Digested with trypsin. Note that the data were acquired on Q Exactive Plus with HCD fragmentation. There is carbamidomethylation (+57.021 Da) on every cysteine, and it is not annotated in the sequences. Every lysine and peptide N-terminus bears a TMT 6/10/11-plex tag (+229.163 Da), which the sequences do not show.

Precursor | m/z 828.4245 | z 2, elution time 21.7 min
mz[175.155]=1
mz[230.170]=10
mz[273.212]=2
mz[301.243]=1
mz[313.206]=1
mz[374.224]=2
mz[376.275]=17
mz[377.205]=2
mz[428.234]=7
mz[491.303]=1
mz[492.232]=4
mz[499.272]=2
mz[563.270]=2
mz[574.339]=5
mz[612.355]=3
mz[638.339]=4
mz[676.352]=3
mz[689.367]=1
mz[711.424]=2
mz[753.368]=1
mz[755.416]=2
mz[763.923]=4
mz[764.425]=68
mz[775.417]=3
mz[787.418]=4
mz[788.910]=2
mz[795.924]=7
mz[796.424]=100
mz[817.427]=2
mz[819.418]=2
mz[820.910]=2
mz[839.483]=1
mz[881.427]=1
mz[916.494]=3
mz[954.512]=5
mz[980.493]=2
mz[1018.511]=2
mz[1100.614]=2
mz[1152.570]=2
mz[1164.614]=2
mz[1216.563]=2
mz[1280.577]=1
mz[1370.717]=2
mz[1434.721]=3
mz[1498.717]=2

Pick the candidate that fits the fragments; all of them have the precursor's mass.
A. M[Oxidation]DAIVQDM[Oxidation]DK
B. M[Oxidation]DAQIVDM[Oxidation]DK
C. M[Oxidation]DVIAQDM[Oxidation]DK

Answer A: M[Oxidation]DAIVQDM[Oxidation]DK. Matched b and y fragment ions: 14 for A, 10 for B and 11 for C.

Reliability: 0.99
Fragment ions:
cleaved tag 230.170
y1 376.275
b1 377.205
b2-CH4SO 428.234
y2 491.303
b2 492.232
b3-CH4SO 499.272
b3 563.270
y3-CH4SO 574.339
b4-CH4SO 612.355
y3 638.339
b4 676.352
y4-CH4SO 689.367
b5-CH4SO 711.424
y4 753.368
b5 775.417
precursor-CH4SO^2 796.424
y5-CH4SO 817.427
precursor-H2O^2 819.418
b6-CH4SO 839.483
y5 881.427
y6-CH4SO 916.494
b7-CH4SO 954.512
y6 980.493
b7 1018.511
y8-CH4SO 1100.614
y8 1164.614
b9 1280.577